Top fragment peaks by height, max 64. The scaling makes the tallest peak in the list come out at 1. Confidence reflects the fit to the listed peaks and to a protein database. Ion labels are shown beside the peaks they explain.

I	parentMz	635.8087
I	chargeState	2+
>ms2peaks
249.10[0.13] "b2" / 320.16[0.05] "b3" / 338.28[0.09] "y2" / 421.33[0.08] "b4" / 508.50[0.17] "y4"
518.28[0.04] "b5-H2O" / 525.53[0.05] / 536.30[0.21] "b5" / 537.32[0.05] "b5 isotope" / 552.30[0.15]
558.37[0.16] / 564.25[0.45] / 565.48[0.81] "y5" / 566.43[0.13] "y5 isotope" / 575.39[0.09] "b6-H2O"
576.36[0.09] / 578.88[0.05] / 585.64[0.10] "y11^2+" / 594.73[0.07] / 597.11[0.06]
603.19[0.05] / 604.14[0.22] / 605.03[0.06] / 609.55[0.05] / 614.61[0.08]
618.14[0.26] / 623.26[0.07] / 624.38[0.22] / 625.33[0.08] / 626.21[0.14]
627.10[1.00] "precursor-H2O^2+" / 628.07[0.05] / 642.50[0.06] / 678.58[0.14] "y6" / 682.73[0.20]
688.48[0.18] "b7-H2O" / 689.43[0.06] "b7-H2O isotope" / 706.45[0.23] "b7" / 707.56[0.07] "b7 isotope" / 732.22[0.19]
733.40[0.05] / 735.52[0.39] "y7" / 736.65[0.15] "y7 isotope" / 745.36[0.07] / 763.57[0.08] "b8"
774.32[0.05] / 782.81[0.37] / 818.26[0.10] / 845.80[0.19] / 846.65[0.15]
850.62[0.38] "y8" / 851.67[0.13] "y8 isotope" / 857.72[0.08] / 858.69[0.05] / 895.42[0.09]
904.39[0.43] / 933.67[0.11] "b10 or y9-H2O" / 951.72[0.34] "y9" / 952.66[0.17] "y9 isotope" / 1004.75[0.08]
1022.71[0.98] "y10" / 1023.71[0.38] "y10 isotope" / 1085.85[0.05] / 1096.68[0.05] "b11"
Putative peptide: TM[Oxidation]ATDGIGGLYR - high
Mods: oxidation on M2
Chemical formula: C53H87N15O19S
Mass error: +0.4 ppm
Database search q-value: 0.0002
Protein match: ADP/ATP translocase (SELMODRAFT_230650, D8R367)
Location: 156-167
Protein's organism: Selaginella moellendorffii
Observed mass: 1269.603 Da
Order not fixed by the main ion series: G9-L10

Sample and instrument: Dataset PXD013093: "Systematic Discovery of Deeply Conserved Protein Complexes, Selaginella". Sample from Selaginella moellendorffii. Recorded for this sample: run type: fraction series; material: green tissue; extract: native protein extract, size exclusion chromatography; fraction: SEC fraction 12. The digestion used trypsin. Spectrometer: Orbitrap Fusion Lumos. Expect fragment mass errors of up to 0.5 m/z.